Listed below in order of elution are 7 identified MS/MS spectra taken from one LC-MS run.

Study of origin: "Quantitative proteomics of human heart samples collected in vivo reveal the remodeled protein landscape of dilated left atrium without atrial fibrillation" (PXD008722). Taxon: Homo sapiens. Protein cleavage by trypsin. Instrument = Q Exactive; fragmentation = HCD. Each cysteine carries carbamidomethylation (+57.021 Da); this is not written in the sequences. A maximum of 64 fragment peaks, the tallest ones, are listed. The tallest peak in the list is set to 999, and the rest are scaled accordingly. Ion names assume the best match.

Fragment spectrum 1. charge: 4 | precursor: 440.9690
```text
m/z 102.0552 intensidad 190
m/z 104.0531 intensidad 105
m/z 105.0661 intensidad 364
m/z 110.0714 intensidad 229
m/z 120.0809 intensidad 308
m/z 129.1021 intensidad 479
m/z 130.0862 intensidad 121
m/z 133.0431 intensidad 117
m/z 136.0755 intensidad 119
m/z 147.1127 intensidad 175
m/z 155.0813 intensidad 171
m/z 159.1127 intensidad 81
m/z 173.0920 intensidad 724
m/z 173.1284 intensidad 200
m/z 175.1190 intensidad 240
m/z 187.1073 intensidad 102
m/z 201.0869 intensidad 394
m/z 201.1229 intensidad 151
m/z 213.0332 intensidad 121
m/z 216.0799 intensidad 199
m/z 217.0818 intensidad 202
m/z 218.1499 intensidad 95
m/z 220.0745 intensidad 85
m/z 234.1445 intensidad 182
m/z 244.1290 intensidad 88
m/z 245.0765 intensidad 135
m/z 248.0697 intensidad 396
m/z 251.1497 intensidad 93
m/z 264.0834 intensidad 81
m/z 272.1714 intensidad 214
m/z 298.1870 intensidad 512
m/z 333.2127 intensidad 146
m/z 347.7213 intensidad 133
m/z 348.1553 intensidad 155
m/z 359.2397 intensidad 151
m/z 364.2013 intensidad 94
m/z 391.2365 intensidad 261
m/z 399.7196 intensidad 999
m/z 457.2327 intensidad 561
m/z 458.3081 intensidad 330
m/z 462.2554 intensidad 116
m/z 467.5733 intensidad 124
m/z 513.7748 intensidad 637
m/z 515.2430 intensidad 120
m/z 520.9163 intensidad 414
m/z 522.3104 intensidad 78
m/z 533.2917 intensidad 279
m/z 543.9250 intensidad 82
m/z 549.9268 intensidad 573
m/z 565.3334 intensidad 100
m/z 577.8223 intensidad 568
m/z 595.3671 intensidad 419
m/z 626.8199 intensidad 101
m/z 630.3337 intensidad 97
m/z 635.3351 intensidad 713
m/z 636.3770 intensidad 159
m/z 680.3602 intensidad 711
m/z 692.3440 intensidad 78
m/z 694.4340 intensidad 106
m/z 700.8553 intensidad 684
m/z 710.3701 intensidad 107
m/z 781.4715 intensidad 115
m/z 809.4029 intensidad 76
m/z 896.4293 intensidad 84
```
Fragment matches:
ion	m/z
y1 +R	175.12
y2 +P	272.17
y7++	364.20
y8++ +A	399.72
y9++ +D	457.23
y10++ +L	513.77
y11++ +K	577.82
y12++ +D	635.34
y13++ +M	700.86
y13+++	467.57
y14+++ +C	520.92
y15+++ +S	549.93
b2 +IS	201.12
y7-NH3	710.37
y9-NH3	896.43
y12-NH3++	626.82
y13-NH3++	692.34
a2	173.13
internal SC-CO	220.07
internal DK	244.13
internal SC	248.07
imm. M	104.05
imm. C(cam)	133.04
Candidates:
  ISCMDKLDAGGGQRPR: 0.99
Calculated mass: 1759.8458 Da | Error: +0.6 ppm | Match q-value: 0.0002

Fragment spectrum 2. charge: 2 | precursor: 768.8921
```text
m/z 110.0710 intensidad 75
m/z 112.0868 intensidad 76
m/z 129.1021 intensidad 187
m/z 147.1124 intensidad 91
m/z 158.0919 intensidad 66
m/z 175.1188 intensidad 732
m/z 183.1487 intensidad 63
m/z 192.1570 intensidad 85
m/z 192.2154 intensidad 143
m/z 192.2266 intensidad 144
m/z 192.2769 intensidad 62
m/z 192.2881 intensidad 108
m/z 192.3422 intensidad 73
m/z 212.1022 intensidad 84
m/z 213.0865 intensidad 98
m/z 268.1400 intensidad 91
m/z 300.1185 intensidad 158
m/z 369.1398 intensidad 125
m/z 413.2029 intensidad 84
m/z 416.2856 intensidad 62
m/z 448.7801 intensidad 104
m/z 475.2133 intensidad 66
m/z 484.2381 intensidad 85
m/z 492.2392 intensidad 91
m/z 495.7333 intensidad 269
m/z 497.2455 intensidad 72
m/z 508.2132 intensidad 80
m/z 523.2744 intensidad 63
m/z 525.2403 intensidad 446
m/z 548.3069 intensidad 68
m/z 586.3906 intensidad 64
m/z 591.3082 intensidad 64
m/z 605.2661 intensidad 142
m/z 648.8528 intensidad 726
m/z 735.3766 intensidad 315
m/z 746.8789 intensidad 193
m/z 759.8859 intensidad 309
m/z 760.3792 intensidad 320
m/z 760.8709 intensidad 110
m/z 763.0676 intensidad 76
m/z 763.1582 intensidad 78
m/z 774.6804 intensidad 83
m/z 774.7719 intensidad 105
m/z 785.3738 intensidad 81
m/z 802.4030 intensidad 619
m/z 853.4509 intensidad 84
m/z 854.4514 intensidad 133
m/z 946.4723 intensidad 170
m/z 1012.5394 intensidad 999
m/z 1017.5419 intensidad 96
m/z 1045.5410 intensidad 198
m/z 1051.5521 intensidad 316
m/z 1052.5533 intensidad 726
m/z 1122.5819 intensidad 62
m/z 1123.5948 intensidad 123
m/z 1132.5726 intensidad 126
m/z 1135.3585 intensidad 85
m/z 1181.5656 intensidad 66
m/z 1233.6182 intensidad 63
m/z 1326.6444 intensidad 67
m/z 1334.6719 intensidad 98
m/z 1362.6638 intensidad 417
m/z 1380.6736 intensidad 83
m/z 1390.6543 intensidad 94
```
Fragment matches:
ion	m/z
y1 +R	175.12
y4 +STE	492.24
y5 +V	591.31
y7 +PN	802.40
y9 +PL	1012.54
y11++ +QR	648.85
b3 +[-17.0265]-QEQ	369.14
b4 +R	525.24
b6 +PL	735.38
b8 +PN	946.47
b9 +V	1045.54
b9++	523.27
b10 +S	1132.57
b11 +T	1233.62
b12 +E	1362.66
y1-NH3	158.09
y4-NH3	475.21
y7-NH3	785.37
b4-NH3	508.21
b5-NH3	605.27
a2	213.09
a4	497.25
a9	1017.54
a12	1334.67
parent-H2O++	759.89
parent-NH3++	760.38
internal PN	212.10
imm. R-NH3	112.09
Candidates:
  [-17.0265]-QEQRPLPNVSTER: 0.99
Calculated mass: 1535.7692 Da | Error: +0.3 ppm | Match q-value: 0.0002

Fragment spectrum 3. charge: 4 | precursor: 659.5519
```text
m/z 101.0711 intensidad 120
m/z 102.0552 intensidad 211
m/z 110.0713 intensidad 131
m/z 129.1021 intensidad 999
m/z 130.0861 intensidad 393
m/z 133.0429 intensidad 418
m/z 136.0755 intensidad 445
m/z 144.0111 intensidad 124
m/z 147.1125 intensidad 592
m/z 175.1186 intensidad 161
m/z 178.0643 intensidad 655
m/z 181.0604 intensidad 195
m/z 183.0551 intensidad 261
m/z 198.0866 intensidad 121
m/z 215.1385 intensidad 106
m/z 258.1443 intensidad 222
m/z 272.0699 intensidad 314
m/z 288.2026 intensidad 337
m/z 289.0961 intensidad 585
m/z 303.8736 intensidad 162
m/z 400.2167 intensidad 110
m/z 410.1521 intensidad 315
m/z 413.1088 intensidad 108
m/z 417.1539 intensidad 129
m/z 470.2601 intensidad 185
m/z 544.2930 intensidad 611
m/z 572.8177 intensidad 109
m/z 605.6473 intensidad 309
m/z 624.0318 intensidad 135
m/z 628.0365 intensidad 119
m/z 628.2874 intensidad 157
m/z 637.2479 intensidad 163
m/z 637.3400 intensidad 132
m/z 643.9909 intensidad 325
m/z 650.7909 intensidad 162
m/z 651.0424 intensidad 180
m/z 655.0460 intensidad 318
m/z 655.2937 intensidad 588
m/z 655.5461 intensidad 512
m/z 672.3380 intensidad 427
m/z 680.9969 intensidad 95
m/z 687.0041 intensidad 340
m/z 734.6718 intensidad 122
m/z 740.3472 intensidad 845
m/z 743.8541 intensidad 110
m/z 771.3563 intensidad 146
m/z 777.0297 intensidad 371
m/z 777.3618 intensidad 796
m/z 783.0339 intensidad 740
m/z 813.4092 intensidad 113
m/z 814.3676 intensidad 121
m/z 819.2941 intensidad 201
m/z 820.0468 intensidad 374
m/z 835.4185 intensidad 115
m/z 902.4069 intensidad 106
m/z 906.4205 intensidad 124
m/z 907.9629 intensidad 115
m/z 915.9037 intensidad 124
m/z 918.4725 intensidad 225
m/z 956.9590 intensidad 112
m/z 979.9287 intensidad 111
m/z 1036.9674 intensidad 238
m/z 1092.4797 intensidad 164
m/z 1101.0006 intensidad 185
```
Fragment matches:
ion	m/z
y1 +K	147.11
y10++	572.82
y11++ +E	637.34
y15++	907.96
y15+++	605.65
y16+++ +D	643.99
y17+++ +E	687.00
y18+++ +C	740.35
y19+++ +Q	783.03
b2 +CQ	289.10
b3 +Q	417.15
y1-H2O	129.10
y1-NH3	130.09
y2-H2O	258.14
y7-NH3++	400.22
y14-NH3++	835.42
b2-NH3	272.07
a1	133.04
parent-H2O++++	655.05
parent-NH3++++	655.29
imm. Q	101.07
imm. E	102.06
parent-NH3++++ isotope	655.55
Candidates:
  CQQCEDQQREEATRLQGELEK: 0.90
Calculated mass: 2634.1762 Da | Error: +0.9 ppm | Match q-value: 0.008

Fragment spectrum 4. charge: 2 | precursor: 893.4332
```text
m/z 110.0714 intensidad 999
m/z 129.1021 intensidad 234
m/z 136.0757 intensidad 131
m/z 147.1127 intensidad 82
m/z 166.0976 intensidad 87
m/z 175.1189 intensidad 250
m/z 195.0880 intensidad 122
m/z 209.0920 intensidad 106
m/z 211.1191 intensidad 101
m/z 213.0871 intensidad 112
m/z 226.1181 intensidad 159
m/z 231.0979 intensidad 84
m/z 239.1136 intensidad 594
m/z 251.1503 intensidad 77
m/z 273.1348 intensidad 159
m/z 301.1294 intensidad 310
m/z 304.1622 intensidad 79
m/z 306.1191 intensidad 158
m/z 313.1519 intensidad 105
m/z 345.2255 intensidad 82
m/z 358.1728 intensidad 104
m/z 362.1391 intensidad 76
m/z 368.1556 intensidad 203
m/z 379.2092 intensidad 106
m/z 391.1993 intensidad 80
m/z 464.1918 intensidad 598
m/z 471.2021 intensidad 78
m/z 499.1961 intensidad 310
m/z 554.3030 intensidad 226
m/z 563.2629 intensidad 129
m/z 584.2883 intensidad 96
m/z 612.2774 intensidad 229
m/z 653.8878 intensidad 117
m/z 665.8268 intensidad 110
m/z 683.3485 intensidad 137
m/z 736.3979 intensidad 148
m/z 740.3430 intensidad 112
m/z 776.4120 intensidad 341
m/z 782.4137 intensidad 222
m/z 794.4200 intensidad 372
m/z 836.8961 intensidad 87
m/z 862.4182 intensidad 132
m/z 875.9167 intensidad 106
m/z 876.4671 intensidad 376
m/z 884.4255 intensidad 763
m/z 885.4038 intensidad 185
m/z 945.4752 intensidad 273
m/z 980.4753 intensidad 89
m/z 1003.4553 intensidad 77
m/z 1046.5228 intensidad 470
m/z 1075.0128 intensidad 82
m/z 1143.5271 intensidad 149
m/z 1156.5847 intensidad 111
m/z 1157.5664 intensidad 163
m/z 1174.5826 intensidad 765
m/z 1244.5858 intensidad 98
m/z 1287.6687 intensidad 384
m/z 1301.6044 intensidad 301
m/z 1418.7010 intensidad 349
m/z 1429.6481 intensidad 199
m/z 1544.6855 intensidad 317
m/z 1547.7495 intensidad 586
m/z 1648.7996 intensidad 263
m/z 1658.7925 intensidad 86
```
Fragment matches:
ion	m/z
y1 +R	175.12
y2 +E	304.16
y4 +HI	554.30
y5 +E	683.35
y6 +V	782.41
y7 +Y	945.48
y8 +T	1046.52
y9 +Q	1174.58
y10 +I	1287.67
y11 +M	1418.70
y12 +E	1547.75
y13 +T	1648.80
b2 +HT	239.11
b3 +E	368.16
b4 +M	499.20
b5 +I	612.28
b6 +Q	740.34
y9-H2O	1156.58
y9-NH3	1157.57
a2	211.12
a4	471.20
a5	584.29
parent-H2O++	884.43
internal TE-H2O	213.09
internal TE	231.10
internal HI	251.15
internal TEM	362.14
imm. H	110.07
imm. Y	136.08
Candidates:
  HTEMIQTYVEHIER: 0.99
Calculated mass: 1784.8516 Da | Error: +0.2 ppm | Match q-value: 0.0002

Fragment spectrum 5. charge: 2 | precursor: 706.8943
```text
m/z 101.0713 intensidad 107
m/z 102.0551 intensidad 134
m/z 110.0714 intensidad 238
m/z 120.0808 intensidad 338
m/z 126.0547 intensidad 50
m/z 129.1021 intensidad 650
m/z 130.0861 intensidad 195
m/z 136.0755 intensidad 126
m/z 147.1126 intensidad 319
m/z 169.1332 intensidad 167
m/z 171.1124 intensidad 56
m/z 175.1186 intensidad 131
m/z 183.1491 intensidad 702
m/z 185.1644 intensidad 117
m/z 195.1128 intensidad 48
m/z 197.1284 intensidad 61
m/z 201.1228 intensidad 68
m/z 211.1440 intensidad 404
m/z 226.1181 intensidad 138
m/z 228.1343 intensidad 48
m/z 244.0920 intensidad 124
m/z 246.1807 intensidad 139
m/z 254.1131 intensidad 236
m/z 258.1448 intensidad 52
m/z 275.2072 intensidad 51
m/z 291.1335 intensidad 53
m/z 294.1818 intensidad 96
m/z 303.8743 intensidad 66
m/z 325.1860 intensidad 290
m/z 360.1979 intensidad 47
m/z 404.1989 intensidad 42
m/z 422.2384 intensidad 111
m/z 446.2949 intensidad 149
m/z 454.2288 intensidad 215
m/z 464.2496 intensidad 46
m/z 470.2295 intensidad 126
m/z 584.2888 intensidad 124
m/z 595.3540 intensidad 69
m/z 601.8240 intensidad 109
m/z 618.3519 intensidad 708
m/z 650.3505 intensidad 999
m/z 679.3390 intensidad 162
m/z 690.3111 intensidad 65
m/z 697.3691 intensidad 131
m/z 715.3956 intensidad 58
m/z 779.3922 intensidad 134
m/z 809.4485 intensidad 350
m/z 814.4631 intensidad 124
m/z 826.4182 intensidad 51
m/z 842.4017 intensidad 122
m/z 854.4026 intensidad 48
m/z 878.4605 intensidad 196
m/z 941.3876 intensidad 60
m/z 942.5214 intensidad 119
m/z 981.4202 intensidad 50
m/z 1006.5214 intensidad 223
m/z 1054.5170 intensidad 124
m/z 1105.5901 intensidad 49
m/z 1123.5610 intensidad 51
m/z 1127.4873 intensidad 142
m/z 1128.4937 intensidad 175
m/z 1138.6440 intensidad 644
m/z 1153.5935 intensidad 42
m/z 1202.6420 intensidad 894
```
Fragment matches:
ion	m/z
y1 +K	147.11
y2 +V	246.18
y4 +SL	446.29
y7 +AM[+15.9949]D	779.39
y8 +V	878.46
y9 +Q	1006.52
y10 +V	1105.59
y11 +P	1202.64
y11++	601.82
y12++ +P	650.35
b2 +LP	211.14
b10	1054.52
y1-H2O	129.10
y1-NH3	130.09
y7-CH4SO	715.40
y8-CH4SO	814.46
y9-CH4SO	942.52
y11-CH4SO	1138.64
y12-CH4SO++	618.35
a2	183.15
internal PPV	294.18
internal PVQ	325.19
internal PPVQ	422.24
imm. Q	101.07
Candidates:
  LPPVQVAM[+15.9949]DSLVK: 0.99
Calculated mass: 1411.7745 Da | Error: -0.3 ppm | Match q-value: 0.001

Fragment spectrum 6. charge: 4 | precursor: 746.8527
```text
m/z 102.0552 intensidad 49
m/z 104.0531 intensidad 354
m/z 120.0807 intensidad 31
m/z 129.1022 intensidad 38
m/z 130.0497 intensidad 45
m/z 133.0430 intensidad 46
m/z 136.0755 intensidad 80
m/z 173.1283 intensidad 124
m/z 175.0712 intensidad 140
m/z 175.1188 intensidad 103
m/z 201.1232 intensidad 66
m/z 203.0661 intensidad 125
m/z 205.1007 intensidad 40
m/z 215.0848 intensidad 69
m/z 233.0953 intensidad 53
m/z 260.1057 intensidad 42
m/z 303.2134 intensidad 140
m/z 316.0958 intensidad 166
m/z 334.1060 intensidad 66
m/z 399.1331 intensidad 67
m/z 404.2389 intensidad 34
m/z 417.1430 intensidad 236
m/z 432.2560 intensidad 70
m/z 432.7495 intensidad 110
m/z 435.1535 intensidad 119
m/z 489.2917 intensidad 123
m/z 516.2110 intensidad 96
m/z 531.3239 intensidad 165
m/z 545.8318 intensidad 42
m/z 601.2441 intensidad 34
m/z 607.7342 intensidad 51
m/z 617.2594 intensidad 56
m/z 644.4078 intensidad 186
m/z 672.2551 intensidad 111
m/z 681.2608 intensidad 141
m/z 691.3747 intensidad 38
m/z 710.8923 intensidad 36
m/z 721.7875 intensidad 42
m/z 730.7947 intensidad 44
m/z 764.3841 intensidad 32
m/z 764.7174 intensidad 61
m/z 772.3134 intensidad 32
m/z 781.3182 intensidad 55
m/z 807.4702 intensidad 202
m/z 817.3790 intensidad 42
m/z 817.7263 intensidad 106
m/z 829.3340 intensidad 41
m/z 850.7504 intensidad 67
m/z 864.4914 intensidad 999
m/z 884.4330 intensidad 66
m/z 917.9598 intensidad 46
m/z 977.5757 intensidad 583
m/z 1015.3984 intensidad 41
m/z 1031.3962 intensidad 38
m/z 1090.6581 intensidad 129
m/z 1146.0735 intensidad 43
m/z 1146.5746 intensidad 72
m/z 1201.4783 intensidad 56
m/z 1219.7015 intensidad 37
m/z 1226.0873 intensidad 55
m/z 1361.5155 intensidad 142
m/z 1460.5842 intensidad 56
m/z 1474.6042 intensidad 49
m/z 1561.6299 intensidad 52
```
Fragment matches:
ion	m/z
y1 +R	175.12
y2 +K	303.21
y3 +E	432.26
y4 +V	531.32
y5 +I	644.41
y6 +Y	807.47
y6++	404.24
y7 +G	864.49
y7++	432.75
y8 +I	977.58
y8++	489.29
y9 +I	1090.66
y9++	545.83
y10 +E	1219.70
y13++ +GGS	710.89
y17++	917.96
y20++ +WNR	1146.07
y20+++	764.38
y21++ +C	1226.09
y21+++	817.73
y22+++ +V	850.75
y23+++ +T	884.43
b2 +DS	203.07
b3 +M	334.11
b4 +T	435.15
b3-H2O	316.10
b4-H2O	417.14
b5-H2O	516.21
a2	175.07
internal TV-CO	173.13
internal TV	201.12
internal MT-CO	205.10
internal MT-H2O	215.08
internal MT	233.10
internal VC	260.11
internal CWNR	617.26
imm. E	102.06
imm. M	104.05
imm. C(cam)	133.04
imm. Y	136.08
y20+++ isotope	764.72
y20++ isotope	1146.57
Candidates:
  DSMTVCWNRPDSDGGSEIIGYIVEKR: 0.99
Calculated mass: 2983.3804 Da | Error: +0.4 ppm | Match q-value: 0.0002

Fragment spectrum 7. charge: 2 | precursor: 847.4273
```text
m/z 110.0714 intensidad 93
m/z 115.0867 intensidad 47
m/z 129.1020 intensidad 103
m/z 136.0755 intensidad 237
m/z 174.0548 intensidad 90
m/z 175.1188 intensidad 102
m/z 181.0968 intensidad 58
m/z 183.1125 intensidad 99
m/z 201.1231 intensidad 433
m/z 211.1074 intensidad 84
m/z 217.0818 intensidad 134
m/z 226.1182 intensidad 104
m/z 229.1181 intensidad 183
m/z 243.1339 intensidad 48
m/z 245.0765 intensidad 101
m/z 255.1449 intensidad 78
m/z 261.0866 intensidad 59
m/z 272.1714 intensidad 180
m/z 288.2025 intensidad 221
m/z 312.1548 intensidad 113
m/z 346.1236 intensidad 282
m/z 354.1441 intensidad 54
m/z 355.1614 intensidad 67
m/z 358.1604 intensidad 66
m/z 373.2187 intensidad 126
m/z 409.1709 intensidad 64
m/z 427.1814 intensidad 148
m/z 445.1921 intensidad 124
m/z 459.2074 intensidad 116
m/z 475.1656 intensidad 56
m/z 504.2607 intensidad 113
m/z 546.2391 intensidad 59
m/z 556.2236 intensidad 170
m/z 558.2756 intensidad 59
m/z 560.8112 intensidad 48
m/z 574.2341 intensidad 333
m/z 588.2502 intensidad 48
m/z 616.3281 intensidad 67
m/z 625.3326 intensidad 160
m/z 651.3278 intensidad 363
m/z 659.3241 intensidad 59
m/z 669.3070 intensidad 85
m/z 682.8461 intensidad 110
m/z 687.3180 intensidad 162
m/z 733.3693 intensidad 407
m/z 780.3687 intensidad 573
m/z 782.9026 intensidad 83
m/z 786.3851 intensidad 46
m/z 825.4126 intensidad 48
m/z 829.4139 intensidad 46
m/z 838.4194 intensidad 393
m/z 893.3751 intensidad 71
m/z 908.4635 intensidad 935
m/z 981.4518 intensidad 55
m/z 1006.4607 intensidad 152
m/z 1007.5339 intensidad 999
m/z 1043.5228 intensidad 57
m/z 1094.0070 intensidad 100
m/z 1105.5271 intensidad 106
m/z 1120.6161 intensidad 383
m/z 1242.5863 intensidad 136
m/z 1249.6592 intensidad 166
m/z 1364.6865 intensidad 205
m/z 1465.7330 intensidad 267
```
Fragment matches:
ion	m/z
y1 +R	175.12
y2 +P	272.17
y3 +T	373.22
y4 +M	504.26
y5 +F	651.33
y6 +E	780.37
y7 +K	908.46
y8 +V	1007.53
y9 +I	1120.62
y9++	560.81
y10 +E	1249.66
y10++	625.33
y11 +D	1364.69
y11++	682.85
y12 +T	1465.73
y12++	733.37
y13++ +V	782.90
b2 +EV	229.12
b4 +TD	445.19
b5 +E	574.23
b6 +I	687.32
b7 +V	786.39
b9 +KE	1043.52
y2-NH3	255.14
y10-H2O++	616.33
b2-H2O	211.11
b3-H2O	312.15
b4-H2O	427.18
b5-H2O	556.22
b6-H2O	669.31
a2	201.12
a5	546.24
a6	659.32
parent-H2O++	838.42
internal TD	217.08
internal EI	243.13
internal DE	245.08
internal TDE	346.12
internal DEI	358.16
internal TDEI	459.21
Candidates:
  EVTDEIVKEFMTPR: 0.99
Calculated mass: 1692.8393 Da | Error: +0.5 ppm | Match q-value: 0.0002